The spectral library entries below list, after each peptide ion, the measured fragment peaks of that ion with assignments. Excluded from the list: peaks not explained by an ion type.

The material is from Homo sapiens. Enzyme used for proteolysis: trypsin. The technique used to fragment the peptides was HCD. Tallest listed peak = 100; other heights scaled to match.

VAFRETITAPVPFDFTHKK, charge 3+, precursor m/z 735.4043
169.0978 8 = AP internal
169.1337 33 = PV-28 internal
171.1130 15 = b2
197.1288 16 = PV internal
215.1388 5 = TI internal
217.1337 17 = PF-28 internal
245.1291 6 = PF internal
266.1614 11 = HK internal
275.2090 5 = y2
360.1557 9 = PFD internal
412.2674 10 = y3
450.7494 8 = b8-18(2+)
486.2729 6 = b9-18(2+)
510.2699 21 = y8(2+)
513.3198 6 = y4
660.3857 12 = y5
704.3774 8 = b6
775.4132 20 = y6
817.4594 11 = b7
900.4980 14 = b8-18
918.5136 15 = b8
922.4783 16 = y7
961.5483 17 = a9
971.5398 7 = b9-18
989.5423 80 = b9
1001.5225 7 = y8-18
1019.5329 100 = y8
1118.5988 6 = y9
1157.6687 26 = a11
1185.6676 26 = b11
1215.6554 16 = y10
Est. probability: 0.99

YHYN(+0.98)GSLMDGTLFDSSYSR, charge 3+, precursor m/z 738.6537
104.0535 25 = Imm-M
110.0719 11 = Imm-H
120.0814 45 = Imm-F
136.0761 33 = Imm-Y
173.1290 6 = SL-28 internal
175.1195 17 = y1
187.1446 7 = TL-28 internal
201.1238 7 = SL internal
215.1395 5 = TL internal
247.0752 7 = MD internal
262.1519 5 = y2
273.1355 7 = a2
301.1303 27 = b2
425.2150 7 = y3
464.1932 8 = b3
512.2482 12 = y4
579.2234 5 = b4
599.2800 56 = y5
705.2647 8 = b6-18
714.3068 65 = y6
723.2748 13 = b6
808.3632 6 = a7
818.3478 16 = b7-18
836.3592 29 = b7
843.3622 5 = y7-18
861.3755 100 = y7
967.3999 12 = b8
974.4594 26 = y8
1082.4247 8 = b9
1132.5291 7 = y10
1139.4487 8 = b10
1222.4868 19 = b11-18
1229.5441 5 = y11-18
1240.4902 10 = b11
1247.5538 7 = y11
Est. probability: 0.99